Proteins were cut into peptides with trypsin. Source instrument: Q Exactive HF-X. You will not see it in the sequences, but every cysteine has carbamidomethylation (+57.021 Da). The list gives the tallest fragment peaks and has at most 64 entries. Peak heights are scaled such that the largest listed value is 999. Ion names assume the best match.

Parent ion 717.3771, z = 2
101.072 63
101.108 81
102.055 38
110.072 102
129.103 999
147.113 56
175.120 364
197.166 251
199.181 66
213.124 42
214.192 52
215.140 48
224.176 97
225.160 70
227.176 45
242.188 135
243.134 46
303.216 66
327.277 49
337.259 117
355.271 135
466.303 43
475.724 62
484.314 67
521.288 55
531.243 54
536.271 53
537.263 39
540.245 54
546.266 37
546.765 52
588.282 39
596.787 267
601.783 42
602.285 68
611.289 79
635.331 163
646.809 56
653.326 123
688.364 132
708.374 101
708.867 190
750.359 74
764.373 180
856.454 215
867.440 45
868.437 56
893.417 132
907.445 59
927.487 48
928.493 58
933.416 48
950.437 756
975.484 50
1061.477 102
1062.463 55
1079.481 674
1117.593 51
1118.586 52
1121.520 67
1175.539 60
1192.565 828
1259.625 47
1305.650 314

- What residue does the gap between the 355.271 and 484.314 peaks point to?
  The gap amounts to 129.043; the matching residue is glutamate (E) at residue mass 129.043.

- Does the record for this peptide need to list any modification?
  No reportable modification.

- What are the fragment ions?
  101.108 a1, 102.055 immonium E, 175.120 y1, 199.181 int. LL-CO, 214.192 a2, 215.140 int. LE-CO, 224.176 b2-H2O, 225.160 b2-NH3, 227.176 int. LL, 242.188 b2, 243.134 int. LE, 303.216 y2, 327.277 a3, 337.259 b3-H2O, 355.271 b3, 466.303 b4-H2O, 475.724 y8++, 484.314 b4, 521.288 y4, 531.243 y9-H2O++, 540.245 y9++, 596.787 y10++, 635.331 y5, 653.326 y11++, 708.374 precursor-H2O++, 708.867 precursor-NH3++, 764.373 y6, 893.417 y7, 933.416 y8-NH3, 950.437 y8, 1061.477 y9-H2O, 1062.463 y9-NH3, 1079.481 y9, 1175.539 y10-NH3, 1192.565 y10, 1259.625 b11, 1305.650 y11

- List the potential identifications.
  KLLEGEENSMKR - near certain, 99%

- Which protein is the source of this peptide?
  Uncharacterized protein (DPMN_148574, A0A9D4FC52, Dreissena polymorpha), residues 143 to 154.

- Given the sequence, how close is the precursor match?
  From the calculated m/z, 717.3745, an error of +3.6 ppm follows.

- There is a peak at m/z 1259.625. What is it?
  m/z 1259.625 is assigned as b11, that is, the first 11 residues (KLLEGEENSMK), charge 1+.

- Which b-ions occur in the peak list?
  b2, b3, b4 and b11.